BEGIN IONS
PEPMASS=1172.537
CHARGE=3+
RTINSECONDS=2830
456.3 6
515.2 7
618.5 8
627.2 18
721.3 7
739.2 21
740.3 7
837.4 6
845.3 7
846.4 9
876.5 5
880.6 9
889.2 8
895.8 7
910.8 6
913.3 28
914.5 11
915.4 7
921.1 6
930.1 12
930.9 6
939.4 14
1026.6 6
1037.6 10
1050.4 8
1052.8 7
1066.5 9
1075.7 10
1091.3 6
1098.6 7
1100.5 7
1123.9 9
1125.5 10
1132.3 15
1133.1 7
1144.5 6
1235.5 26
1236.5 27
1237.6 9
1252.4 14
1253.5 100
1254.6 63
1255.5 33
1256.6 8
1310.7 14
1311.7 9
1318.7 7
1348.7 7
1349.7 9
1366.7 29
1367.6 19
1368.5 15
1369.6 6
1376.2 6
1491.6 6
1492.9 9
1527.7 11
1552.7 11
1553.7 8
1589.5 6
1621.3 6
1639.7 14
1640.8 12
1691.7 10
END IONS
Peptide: SAVQGPPERDLC(cam)GC(cam)YSVSSVLPGC(cam)AEPWN(deam)HGK, probability 0.85
PTMs: carbamidomethylation on C12, carbamidomethylation on C14, carbamidomethylation on C24 and deamidation on N29; Chemical formula: C149H227N43O50S3; Matched intensity: 62%; Backbone bonds with an ion: 11 of 31; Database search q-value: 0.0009
Annotated peaks: 456.3 -> y4, 627.2 -> y11++, 721.3 -> y6-H2O, 739.2 -> y6, 740.3 -> y6 iso1, 880.6 -> b16-H2O++, 913.3 -> y17++, 930.1 -> b17-H2O++, 939.4 -> y8, 1037.6 -> b10, 1075.7 -> b20++, 1123.9 -> b31+++ or b21-NH3++, 1132.3 -> b21++, 1235.5 -> y11-H2O, 1236.5 -> y11-NH3, 1237.6 -> y11-NH3 iso1, 1253.5 -> y11, 1254.6 -> y11 iso1, 1310.7 -> b12, 1311.7 -> b12 iso1, 1348.7 -> y12-H2O, 1349.7 -> b13-H2O or y12-NH3, 1366.7 -> y12, 1527.7 -> b14, 1552.7 -> y14, 1553.7 -> y14 iso1, 1639.7 -> y15, 1640.8 -> y15 iso1

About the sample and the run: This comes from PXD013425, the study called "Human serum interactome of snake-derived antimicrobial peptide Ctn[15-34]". This one is from Homo sapiens. Digestion protease: trypsin. MS/MS on LTQ Orbitrap Velos, fragmentation by CID. Low-resolution MS/MS; allow 0.5 m/z on fragment masses.